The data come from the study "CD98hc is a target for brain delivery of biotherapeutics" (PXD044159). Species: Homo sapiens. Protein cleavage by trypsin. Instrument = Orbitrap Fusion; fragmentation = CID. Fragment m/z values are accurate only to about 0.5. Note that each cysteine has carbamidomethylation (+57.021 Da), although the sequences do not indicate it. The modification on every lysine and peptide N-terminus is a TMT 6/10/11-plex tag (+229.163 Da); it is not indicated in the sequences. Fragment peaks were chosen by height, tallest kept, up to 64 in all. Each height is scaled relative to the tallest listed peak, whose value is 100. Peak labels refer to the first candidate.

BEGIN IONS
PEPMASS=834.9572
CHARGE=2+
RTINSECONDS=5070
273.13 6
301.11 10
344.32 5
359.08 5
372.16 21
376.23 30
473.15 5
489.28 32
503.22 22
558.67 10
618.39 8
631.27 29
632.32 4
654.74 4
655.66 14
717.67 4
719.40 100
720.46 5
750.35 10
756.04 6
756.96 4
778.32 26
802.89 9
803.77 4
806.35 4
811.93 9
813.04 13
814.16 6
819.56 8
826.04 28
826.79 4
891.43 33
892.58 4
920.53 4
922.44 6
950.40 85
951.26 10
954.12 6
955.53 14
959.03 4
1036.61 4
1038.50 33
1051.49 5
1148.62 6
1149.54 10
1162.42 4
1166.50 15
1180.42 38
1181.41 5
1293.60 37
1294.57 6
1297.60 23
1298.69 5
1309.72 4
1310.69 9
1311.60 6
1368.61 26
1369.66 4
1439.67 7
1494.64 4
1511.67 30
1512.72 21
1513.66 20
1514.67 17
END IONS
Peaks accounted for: y1 +K at 376.23, y2 +I at 489.28, y3 +E at 618.39, y4 +T at 719.40, y6 +GD at 891.43, y7 +F at 1038.50, y8 +Q at 1166.50, y9 +M at 1297.60, y10 +A at 1368.61, b1 +A at 301.11, b2 +A at 372.16, b3 +M at 503.22, b4 +Q at 631.27, b5 +F at 778.32, b7 +GD at 950.40, b8 +T at 1051.49, b9 +E at 1180.42, b10 +I at 1293.60, y8-H2O at 1148.62, y8-NH3 at 1149.54, b9-H2O at 1162.42, a1 at 273.13, a2 at 344.32, a5 at 750.35, a7 at 922.44, p-H2O++ at 826.04, b4 13C at 632.32, y4 13C at 720.46, y6 13C at 892.58, b7 13C at 951.26, b9 13C at 1181.41, b10 13C at 1294.57, y9 13C at 1298.69, y10 13C at 1369.66
Peptide: AAMQFGDTEIK - very high, 99%
Mods: only the fixed ones; Monoisotopic mass: 1667.8958 Da; Precursor error: +2.4 ppm; Share of listed intensity explained: 73%; Cleavages seen: 9 of 10; Taxon: Homo sapiens; Order not fixed by the main ion series: G6-D7